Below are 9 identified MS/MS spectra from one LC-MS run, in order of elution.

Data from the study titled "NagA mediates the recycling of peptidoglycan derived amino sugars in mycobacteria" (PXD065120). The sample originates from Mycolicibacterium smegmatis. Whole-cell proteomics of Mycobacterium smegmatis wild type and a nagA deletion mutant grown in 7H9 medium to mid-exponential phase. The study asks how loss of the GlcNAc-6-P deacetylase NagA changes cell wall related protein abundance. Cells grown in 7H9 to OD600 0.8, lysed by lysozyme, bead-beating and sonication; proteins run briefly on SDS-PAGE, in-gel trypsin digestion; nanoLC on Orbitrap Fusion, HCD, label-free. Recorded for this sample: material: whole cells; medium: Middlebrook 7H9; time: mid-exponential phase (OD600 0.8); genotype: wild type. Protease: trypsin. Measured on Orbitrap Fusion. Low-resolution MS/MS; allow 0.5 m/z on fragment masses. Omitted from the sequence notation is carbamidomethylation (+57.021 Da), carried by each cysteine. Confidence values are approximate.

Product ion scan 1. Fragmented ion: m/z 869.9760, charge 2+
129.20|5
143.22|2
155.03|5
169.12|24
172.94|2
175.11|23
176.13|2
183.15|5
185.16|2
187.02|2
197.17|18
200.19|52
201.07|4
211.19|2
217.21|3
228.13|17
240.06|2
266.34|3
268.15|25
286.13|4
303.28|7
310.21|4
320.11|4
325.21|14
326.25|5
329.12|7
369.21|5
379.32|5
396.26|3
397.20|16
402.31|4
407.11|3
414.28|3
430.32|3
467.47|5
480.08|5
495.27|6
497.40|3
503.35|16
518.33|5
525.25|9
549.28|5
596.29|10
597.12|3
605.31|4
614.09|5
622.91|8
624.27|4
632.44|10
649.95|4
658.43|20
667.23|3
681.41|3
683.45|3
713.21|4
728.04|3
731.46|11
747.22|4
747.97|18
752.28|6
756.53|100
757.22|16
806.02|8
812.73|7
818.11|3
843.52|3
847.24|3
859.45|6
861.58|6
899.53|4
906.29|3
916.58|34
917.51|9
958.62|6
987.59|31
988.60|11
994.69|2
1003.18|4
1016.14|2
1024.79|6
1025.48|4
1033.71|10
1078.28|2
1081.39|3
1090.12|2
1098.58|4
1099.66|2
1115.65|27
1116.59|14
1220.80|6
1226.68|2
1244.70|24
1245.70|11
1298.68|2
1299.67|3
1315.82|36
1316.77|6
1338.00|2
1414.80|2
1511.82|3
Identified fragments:
mz,ion
756.53,y14++
200.19,a2+
1315.82,y12+
916.58,y8+
987.59,y9+
1115.65,y10+
1244.70,y11+
175.11,y1+
658.43,y12++
228.13,b2+
503.35,y4+
1116.59,y10+ isotope
325.21,b3+
988.60,y9+ isotope
1245.70,y11+ isotope
731.46,y6+
596.29,a6+
632.44,y5+
917.51,y8+ isotope
622.91,y11++
303.28,y2+
495.27,b5+
1316.77,y12+ isotope
859.45,y7+
752.28,b7+
1098.58,y10-NH3+
899.53,y8-NH3+
402.31,y3+
624.27,b6+
286.13,y2-NH3+
396.26,a4+
1511.82,y14+
1099.66,y10-NH3+ isotope
1226.68,y11-H2O+
1298.68,y12-NH3+
1414.80,y13+
211.19,b2-NH3+
Proposed sequence: NLPVAEQAGQVETVKR [99%]

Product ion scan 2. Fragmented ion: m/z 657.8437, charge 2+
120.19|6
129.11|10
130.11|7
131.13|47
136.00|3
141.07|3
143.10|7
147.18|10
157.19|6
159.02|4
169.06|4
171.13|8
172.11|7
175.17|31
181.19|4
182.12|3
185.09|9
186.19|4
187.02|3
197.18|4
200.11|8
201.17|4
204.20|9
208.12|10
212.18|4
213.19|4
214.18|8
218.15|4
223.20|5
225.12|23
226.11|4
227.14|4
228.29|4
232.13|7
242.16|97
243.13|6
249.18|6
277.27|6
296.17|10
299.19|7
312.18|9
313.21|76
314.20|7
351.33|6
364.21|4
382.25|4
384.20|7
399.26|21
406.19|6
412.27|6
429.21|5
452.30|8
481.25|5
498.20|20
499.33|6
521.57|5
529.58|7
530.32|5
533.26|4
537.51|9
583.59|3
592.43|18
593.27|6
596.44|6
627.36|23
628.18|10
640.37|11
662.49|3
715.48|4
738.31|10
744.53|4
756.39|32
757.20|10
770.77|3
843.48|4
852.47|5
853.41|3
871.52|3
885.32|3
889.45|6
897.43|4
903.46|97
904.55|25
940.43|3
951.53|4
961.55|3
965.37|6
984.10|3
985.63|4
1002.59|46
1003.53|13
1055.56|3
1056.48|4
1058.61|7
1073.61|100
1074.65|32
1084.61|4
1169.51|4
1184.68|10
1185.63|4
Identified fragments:
mz,ion
1073.61,y9+
242.16,b2+
903.46,y7+
313.21,b3+
1002.59,y8+
756.39,y6+
1074.65,y9+ isotope
175.17,y1+
904.55,y7+ isotope
627.36,y5+
225.12,b2-NH3+
399.26,y3+
498.20,y4+
592.43,y10-H2O++
296.17,b3-NH3+
1184.68,y10-NH3+
738.31,y6-H2O+
757.20,y6+ isotope
628.18,y5+ isotope
312.18,y2+
537.51,y9++
452.30,y7++
214.18,a2+
384.20,a4+
412.27,b4+
499.33,y4+ isotope
157.19,y1-H2O+
120.19,immonium F
481.25,y4-NH3+
382.25,y3-NH3+
1185.63,y10-NH3+ isotope
1055.56,y9-H2O+
Proposed sequence: LQAVFEEVSHR [99%]

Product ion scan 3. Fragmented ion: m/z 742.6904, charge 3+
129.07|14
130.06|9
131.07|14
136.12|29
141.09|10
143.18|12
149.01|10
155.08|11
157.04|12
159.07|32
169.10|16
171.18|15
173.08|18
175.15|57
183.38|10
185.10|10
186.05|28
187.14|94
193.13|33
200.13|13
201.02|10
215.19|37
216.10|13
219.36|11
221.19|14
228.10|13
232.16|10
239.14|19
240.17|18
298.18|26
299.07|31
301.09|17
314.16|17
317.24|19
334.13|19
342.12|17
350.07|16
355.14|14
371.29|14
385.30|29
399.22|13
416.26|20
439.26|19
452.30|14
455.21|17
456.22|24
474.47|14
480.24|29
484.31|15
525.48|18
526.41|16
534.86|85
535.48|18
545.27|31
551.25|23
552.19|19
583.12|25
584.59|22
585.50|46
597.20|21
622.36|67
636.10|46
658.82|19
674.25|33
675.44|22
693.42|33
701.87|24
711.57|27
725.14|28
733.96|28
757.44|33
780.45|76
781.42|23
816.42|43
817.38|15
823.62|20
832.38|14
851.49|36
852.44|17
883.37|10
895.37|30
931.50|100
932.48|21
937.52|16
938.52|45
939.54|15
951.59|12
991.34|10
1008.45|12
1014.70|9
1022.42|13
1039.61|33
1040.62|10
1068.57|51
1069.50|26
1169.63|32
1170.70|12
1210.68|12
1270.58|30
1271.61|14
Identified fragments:
mz,ion
780.45,y8+
622.36,y6+
175.15,y1+
585.50,b12-H2O++
636.10,b13-H2O++
938.52,y10+
851.49,y9+
1039.61,y11+
693.42,y7+
757.44,b7+
1169.63,b12-H2O+
159.07,y3++
385.30,b4+
136.12,immonium Y
480.24,y4+
186.05,b2+
781.42,y8+ isotope
551.25,y5+
317.24,y3+
852.44,y9+ isotope
314.16,b3+
169.10,b2-NH3+
939.54,y10+ isotope
484.31,b5+
1210.68,y13+
1170.70,b12-H2O+ isotope
1040.62,y11+ isotope
Proposed sequence: GQQAVLCASTGNTSASAAAYAAR [99%]

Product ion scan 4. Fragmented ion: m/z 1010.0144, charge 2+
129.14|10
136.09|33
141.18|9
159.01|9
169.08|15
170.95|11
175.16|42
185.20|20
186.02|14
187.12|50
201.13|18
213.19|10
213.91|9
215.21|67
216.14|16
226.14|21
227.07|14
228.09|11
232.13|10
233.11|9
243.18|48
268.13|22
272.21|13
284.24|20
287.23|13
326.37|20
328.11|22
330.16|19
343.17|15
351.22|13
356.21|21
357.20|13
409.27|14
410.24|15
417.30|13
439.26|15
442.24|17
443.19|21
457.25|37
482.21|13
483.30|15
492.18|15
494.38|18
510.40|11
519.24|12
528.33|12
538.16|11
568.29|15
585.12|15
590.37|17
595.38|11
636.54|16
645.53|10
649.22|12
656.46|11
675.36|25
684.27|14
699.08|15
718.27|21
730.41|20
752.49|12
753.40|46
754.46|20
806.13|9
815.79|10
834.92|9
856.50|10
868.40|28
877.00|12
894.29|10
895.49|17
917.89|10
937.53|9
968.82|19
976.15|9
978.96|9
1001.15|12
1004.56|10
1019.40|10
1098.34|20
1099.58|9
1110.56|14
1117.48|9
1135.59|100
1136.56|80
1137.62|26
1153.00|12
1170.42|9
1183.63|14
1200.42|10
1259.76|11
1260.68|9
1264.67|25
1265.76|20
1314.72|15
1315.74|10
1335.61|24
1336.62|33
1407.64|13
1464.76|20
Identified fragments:
mz,ion
1135.59,y10+
1136.56,y10+ isotope
215.21,b2+
187.12,a2+
753.40,y6+
175.16,y1+
457.25,b4+
136.09,immonium Y
868.40,y7+
1264.67,y11+
1335.61,y12+
328.11,b3+
1265.76,y11+ isotope
754.46,y6+ isotope
590.37,y5+
439.26,b4-H2O+
568.29,y10++
684.27,b7+
1001.15,precursor-H2O++
528.33,a5+
656.46,a7+
595.38,b6-H2O+
Proposed sequence: TLLEVGAAEPAVDYVNAMR [99%]

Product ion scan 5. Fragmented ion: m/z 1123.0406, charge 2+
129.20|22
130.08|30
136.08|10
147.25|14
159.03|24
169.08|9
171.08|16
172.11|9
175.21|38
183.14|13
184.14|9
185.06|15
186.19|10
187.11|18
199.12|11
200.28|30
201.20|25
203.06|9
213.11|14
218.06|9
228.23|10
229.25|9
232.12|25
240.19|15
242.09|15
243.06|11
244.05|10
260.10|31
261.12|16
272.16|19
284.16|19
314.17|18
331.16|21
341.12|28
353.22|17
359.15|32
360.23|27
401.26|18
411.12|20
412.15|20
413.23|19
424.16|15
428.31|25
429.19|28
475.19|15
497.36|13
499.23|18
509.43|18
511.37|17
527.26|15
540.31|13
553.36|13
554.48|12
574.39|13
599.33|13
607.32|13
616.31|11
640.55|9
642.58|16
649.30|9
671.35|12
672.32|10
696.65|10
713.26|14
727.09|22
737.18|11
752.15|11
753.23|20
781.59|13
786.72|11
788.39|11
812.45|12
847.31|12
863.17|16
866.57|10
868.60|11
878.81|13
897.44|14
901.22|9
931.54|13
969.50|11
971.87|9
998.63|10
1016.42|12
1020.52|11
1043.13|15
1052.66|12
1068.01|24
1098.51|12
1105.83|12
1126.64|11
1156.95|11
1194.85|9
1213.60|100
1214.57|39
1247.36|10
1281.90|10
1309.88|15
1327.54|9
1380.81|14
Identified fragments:
mz,ion
1213.60,y10+
1214.57,y10+ isotope
175.21,y1+
359.15,b3+
260.10,b2+
341.12,b3-H2O+
429.19,b4-NH3+
360.23,y3+
428.31,b4-H2O+
232.12,a2+
331.16,a3+
272.16,y2-NH3+
475.19,y4+
242.09,b2-H2O+
527.26,b5-H2O+
599.33,b6-NH3+
607.32,y10++
1098.51,y9-H2O+
788.39,b8+
969.50,y8+
616.31,b6+
Proposed sequence: QMVSVATAMIPFLEHDDANR [99%]

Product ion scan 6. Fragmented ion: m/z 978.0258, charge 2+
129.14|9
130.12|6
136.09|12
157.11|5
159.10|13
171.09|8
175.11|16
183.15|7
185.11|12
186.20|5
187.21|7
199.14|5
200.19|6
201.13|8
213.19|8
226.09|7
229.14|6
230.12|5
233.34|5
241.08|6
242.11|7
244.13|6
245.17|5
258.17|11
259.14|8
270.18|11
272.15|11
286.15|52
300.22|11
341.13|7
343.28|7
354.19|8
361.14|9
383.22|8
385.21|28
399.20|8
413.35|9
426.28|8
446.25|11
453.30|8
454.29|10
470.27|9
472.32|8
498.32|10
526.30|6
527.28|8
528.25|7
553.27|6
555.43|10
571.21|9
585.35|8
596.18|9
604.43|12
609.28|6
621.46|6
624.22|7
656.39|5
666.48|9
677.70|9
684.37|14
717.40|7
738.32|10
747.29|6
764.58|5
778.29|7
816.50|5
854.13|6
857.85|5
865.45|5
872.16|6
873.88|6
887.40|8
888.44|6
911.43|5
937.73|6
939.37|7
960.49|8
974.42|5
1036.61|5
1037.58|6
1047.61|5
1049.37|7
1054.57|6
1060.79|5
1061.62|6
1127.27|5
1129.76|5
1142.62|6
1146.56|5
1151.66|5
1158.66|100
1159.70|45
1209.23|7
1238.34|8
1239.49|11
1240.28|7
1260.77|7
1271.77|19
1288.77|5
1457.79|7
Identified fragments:
mz,ion
1158.66,y12+
286.15,b3+
1159.70,y12+ isotope
385.21,b4+
1271.77,y13+
175.11,y1+
684.37,b7+
604.43,y6+
272.15,y2+
446.25,y4+
258.17,a3+
498.32,b5+
555.43,b6+
470.27,a5+
666.48,b7-H2O+
960.49,y10+
527.28,a6+
341.13,y3-H2O+
717.40,y7+
1457.79,y15+
1061.62,y11+
656.39,a7+
157.11,y1-H2O+
816.50,y8+
Proposed sequence: DGLVLGELPTGSVIGTSSPR [99%]

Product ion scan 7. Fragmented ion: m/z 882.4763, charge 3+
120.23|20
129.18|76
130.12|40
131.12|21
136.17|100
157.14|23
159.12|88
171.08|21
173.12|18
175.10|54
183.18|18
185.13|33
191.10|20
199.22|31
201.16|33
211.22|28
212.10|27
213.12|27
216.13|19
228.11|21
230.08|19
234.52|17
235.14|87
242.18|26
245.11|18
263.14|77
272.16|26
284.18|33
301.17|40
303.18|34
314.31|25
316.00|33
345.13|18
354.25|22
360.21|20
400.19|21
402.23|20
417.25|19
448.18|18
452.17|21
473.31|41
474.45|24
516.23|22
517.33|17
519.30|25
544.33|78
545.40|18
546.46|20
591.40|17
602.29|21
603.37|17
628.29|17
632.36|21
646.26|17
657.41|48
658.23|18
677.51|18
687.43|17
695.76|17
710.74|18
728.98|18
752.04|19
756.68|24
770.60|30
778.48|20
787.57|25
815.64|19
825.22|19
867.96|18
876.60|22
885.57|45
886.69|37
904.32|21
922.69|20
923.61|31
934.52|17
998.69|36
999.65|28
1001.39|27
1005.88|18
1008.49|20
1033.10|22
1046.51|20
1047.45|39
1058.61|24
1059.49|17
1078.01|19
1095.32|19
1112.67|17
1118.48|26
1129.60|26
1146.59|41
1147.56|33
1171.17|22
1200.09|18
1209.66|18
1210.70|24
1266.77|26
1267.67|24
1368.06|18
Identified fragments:
mz,ion
136.17,immonium Y
235.14,a2+
544.33,y6+
263.14,b2+
175.10,y1+
657.41,y7+
885.57,y9+
473.31,y5+
998.69,y10+
303.18,y3+
770.60,y8+
999.65,y10+ isotope
1266.77,y13+
1267.67,y13+ isotope
157.14,y1-H2O+
876.60,precursor-H2O+++
1046.51,b10-H2O+
402.23,y4+
658.23,y7+ isotope
1209.66,y12+
677.51,b6+
245.11,b2-H2O+
545.40,y6+ isotope
1112.67,y11+
Proposed sequence: YVVTDVSKDGTLTGPNLDLLAAVAGR [99%]

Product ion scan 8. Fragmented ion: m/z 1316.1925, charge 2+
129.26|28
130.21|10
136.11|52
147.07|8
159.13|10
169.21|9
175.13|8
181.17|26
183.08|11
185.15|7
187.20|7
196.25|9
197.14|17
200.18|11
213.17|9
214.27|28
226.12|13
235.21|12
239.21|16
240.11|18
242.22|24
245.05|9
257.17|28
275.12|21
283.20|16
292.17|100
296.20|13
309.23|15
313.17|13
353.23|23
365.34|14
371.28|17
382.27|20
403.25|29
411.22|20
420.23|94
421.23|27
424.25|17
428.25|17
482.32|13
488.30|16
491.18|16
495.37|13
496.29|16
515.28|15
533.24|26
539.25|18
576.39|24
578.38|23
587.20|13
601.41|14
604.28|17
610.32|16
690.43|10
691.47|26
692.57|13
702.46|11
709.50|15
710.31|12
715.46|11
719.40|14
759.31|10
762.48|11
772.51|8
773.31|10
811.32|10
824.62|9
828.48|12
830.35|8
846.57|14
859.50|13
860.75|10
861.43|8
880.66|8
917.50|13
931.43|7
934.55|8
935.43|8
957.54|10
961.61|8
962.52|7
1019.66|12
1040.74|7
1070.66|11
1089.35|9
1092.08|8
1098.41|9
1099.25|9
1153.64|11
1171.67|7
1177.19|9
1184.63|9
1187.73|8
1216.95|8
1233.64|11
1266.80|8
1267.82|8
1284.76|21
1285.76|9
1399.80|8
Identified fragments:
mz,ion
292.17,b2+
420.23,b3+
403.25,b3-NH3+
421.23,b3+ isotope
533.24,b4+
576.39,a5+
275.12,b2-NH3+
1284.76,y12-H2O+
604.28,b5+
515.28,b4-H2O+
709.50,y7-H2O+
719.40,b6+
859.50,b8-H2O+
587.20,b5-NH3+
917.50,b9-NH3+
762.48,a7+
702.46,b6-NH3+
773.31,b7-NH3+
824.62,y8+
1285.76,y12-H2O+ isotope
961.61,y9+
772.51,b7-H2O+
1399.80,y13+
1187.73,y11+
934.55,b9+
Proposed sequence: YQQIADASGIANPDLIHPGQVLTIP [90%]

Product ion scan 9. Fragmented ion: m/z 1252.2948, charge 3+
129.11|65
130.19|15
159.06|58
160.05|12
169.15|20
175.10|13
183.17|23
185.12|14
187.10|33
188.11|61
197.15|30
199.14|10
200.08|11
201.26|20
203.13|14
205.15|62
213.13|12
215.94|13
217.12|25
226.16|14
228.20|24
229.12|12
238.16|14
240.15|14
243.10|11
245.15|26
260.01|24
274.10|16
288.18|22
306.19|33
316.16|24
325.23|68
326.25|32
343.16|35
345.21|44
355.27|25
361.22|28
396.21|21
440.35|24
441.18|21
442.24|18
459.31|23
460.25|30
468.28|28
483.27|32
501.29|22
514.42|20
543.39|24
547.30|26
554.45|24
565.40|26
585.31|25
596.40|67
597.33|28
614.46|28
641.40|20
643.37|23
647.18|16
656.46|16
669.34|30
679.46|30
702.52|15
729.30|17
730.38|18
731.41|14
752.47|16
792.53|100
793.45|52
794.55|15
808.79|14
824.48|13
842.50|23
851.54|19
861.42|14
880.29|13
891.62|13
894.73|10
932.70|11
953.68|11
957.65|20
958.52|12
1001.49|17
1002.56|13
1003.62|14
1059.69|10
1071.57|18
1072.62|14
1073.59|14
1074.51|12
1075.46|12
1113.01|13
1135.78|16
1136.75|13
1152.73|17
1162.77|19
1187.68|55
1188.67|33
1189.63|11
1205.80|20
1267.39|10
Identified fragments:
mz,ion
596.40,b6-H2O+
205.15,y1+
159.06,immonium W
1187.68,b11+
345.21,y3-H2O+ or a4+
306.19,y2+
187.10,b2+ or y1-H2O+
1188.67,b11+ isotope
483.27,b5-H2O+
614.46,b6+
597.33,b6-H2O+ isotope
547.30,y5-H2O+
565.40,y5+
355.27,b4-H2O+
842.50,b8+
288.18,y2-H2O+
501.29,b5+
169.15,b2-H2O+
957.65,b9+
1162.77,y24++
729.30,b7+
226.16,b3-H2O+
880.29,y8+
824.48,b8-H2O+
958.52,b9+ isotope
Proposed sequence: SVGEKLDIDDDPFVPVKPGTVIPIGGASADTVSDGTW [90%]